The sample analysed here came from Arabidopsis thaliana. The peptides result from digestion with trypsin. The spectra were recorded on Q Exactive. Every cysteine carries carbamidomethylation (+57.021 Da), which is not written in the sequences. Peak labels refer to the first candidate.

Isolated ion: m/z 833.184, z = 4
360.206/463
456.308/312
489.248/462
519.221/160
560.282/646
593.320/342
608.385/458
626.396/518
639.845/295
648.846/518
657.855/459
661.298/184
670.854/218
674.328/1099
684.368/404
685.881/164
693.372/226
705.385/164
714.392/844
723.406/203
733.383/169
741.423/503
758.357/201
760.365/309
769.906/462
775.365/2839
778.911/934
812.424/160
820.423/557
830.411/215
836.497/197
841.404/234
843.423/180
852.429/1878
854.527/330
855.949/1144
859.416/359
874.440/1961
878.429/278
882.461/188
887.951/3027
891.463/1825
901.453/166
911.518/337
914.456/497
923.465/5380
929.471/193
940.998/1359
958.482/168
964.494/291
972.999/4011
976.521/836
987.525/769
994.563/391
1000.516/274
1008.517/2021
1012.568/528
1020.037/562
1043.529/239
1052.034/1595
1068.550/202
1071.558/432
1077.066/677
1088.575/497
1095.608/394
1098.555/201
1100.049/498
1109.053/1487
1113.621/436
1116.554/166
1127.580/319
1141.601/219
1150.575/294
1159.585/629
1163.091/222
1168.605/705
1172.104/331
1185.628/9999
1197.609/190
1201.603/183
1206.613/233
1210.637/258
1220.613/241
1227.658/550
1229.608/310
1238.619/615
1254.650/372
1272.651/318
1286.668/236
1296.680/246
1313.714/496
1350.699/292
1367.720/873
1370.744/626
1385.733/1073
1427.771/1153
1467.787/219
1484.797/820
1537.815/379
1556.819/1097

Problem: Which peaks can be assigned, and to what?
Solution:
360.21,y3
489.25,y4
560.28,y5
674.33,y6
775.37,y7
874.44,y8
987.53,y9
1088.58,y10
1185.63,y11
593.32,y11 2+
1313.71,y12
1370.74,y13
685.88,y13 2+
1427.77,y14
714.39,y14 2+
1556.82,y15
778.91,y15 2+
852.43,y16 2+
887.95,y17 2+
923.47,y18 2+
973.00,y19 2+
1008.52,y20 2+
1052.03,y21 2+
1109.05,y22 2+
1159.59,y23 2+
1238.62,y25 2+
626.40,b6
741.42,b7
911.52,b9
1012.57,b10
1113.62,b11
1227.66,b12
657.86,b13 2+
1385.73,b14
693.37,b14 2+
1484.80,b15
1172.10,b24 2+
758.36,y7-NH3
1071.56,y10-NH3
1168.61,y11-NH3
705.39,y14-H2O 2+
820.42,y16-CH4SO 2+
843.42,y16-H2O 2+
855.95,y17-CH4SO 2+
891.46,y18-CH4SO 2+
914.46,y18-H2O 2+
941.00,y19-CH4SO 2+
964.49,y19-NH3 2+
976.52,y20-CH4SO 2+
1020.04,y21-CH4SO 2+
1043.53,y21-NH3 2+
1100.05,y22-H2O 2+
1127.58,y23-CH4SO 2+
1150.58,y23-H2O 2+
1201.60,y24-NH3 2+
1206.61,y25-CH4SO 2+
1229.61,y25-H2O 2+
1286.67,y26-NH3 2+
608.39,b6-H2O
723.41,b7-H2O
836.50,b8-H2O
994.56,b10-H2O
1095.61,b11-H2O
1210.64,b12-NH3
1296.68,b13-H2O
648.85,b13-H2O 2+
1367.72,b14-H2O
684.37,b14-H2O 2+
1467.79,b15-NH3
1537.82,b16-H2O
769.91,b16-NH3 2+
1163.09,b24-H2O 2+

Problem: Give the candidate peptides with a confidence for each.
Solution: EKVVGIDLGTTNSAVAAM[Oxidation]EGGKPTIVTNAEGQR 99%

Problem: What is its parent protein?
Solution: Heat shock 70 kDa protein 7, chloroplastic (HSP70-7, Q9LTX9), residues 78 to 110; number of other genes with the same peptide: 4.